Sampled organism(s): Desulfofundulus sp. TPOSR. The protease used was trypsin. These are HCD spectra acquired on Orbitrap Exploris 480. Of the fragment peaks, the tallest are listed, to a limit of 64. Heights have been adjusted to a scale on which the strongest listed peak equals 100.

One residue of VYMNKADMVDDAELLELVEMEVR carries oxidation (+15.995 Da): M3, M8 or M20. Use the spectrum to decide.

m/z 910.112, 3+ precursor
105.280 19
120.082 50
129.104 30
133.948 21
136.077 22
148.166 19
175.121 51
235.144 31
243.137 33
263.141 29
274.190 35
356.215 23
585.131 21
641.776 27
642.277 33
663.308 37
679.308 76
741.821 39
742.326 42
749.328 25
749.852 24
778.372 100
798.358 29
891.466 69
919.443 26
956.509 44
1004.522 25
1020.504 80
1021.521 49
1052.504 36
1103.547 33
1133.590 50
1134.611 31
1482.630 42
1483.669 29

The ion evidence from y5 at 679.308, y6 at 778.372 and y8 at 1020.504 matches a modified M20 and not a modification on M8. Compatible with y5 at 679.308, y6 at 778.372 and y8 at 1020.504: M20. Not compatible: M3. The location is M20: VYMNKADMVDDAELLELVEM(+15.99)EVR.

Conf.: 0.90
Identified fragments:
y6	778.372
y8	1020.504
y5	679.308
y7	891.466
y1	175.121
y9	1133.590
y8-CH4SO	956.509
b13	1482.630
b13²⁺ iso1	742.326
b13²⁺	741.821
b9	1052.504
y2	274.190
int(EL)	243.137
b11²⁺ iso1	642.277
a2	235.144
b2	263.141
b14²⁺	798.358
b11²⁺	641.776
Imm-Y	136.077